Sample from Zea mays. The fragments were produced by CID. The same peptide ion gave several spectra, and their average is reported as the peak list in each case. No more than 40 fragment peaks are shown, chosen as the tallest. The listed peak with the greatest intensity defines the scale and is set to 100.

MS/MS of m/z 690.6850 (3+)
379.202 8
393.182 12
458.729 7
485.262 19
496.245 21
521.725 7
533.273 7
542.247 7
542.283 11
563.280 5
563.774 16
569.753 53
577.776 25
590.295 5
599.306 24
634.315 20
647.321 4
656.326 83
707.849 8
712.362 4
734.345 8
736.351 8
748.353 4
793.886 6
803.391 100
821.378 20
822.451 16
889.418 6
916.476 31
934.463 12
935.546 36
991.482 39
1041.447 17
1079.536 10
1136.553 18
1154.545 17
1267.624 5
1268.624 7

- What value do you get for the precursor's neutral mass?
  The expression (m/z − 1.00728) × 3 evaluates to 2069.033 Da.

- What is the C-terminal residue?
  Lysine (K).

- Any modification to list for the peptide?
  No, none to report.

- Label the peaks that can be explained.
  {"485.262": "y5", "542.283": "y6 +G", "599.306": "y7 +G", "656.326": "y8 +G", "803.391": "y9 +F", "916.476": "y10 +L", "1079.536": "y11 +Y", "1136.553": "y12 +G", "712.362": "y15++ +SSL", "379.202": "b4", "533.273": "b6 +PG", "590.295": "b7 +G", "647.321": "b8 +G", "734.345": "b9 +S", "821.378": "b10 +S", "934.463": "b11 +L", "991.482": "b12 +G", "496.245": "b12++", "1154.545": "b13 +Y", "577.776": "b13++", "1267.624": "b14 +L", "634.315": "b14++", "707.849": "b15++ +F", "736.351": "b16++ +G", "458.729": "b11-H2O++", "1268.624": "b14 isotope"}

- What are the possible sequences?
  {"VHAAPGGGSSLGYLFGGGPPGSK": "99%"}

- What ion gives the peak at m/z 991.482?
  At m/z 991.482 the ion is b12, which denotes the first 12 residues (VHAAPGGGSSLG), charge 1+.

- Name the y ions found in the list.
  y5, y6, y7, y8, y9, y10, y11, y12 and y15.

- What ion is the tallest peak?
  That peak, m/z 803.391, is y9: the last 9 residues (FGGGPPGSK), charge 1+.

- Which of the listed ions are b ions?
  b4, b6, b7, b8, b9, b10, b11, b12, b13, b14, b15 and b16.